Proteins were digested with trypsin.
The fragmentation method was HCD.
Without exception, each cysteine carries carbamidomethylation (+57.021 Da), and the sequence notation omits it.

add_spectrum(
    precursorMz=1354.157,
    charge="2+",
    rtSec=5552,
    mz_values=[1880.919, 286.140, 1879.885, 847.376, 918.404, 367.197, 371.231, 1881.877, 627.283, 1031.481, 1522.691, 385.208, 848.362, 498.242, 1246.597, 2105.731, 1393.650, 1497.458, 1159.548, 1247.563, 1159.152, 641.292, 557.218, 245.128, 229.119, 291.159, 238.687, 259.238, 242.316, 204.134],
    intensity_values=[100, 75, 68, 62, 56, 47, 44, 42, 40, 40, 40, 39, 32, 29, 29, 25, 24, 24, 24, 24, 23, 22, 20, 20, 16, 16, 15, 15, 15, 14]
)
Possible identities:
* IDGIVDAGSPFIEFSQLAGYEMYGK | 0.98
Elemental formula: C124H183N27O39S
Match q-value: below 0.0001
Observed mass: 2706.299 Da
Residues whose order the peaks leave open: I1-D2, I4-S9, P10-I12, G19-Y20, G24-K25
Peak identities: 204.134 [y2], 229.119 [b2], 245.128 [int(PF)], 286.140 [b3], 367.197 [y3], 385.208 [int(DGIV)], 498.242 [y4], 627.283 [y5], 847.376 [y7], 918.404 [y8], 1031.481 [y9], 1159.548 [y10], 1246.597 [y11], 1393.650 [y12], 1522.691 [y13], 1879.885 [y16]